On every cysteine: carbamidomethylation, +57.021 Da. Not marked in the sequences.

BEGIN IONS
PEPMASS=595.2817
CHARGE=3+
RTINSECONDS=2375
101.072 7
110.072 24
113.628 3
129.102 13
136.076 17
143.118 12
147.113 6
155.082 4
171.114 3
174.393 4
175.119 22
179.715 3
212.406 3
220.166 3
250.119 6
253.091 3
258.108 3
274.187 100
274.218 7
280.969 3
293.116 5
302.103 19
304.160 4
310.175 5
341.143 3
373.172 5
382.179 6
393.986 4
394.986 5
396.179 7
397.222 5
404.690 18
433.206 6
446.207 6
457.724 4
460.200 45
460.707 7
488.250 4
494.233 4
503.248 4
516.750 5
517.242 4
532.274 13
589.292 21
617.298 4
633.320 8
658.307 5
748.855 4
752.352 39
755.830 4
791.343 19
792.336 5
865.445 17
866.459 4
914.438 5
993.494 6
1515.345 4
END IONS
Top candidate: SSLHDGGHQIYEADVR (90%)
Formula: C75H114N24O27 | Explained intensity: 60% | Cleavages seen: 7 of 15 | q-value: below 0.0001 | Stretches of unproven order: S1-L3, H4-H8, E12-D14
Peak assignments:
175.119,y1 +R
274.187,y2 +V
589.292,y5 +EAD
752.352,y6 +Y
865.445,y7 +I
993.494,y8 +Q
748.855,y13^2
791.343,b8
396.179,b8^2
460.200,b9^2 +Q
516.750,b10^2 +I
755.830,b14^2
488.250,y8-H2O^2
253.091,int HD
293.116,int YE
101.072,Imm-Q
110.072,Imm-H
136.076,Imm-Y

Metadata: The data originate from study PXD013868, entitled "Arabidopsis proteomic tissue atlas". Sample species: Arabidopsis thaliana. Sample conditions: strain: Columbia-0; genotype: wild type. Proteins were digested with trypsin. Mass spectrometer Q Exactive HF, fragmentation HCD.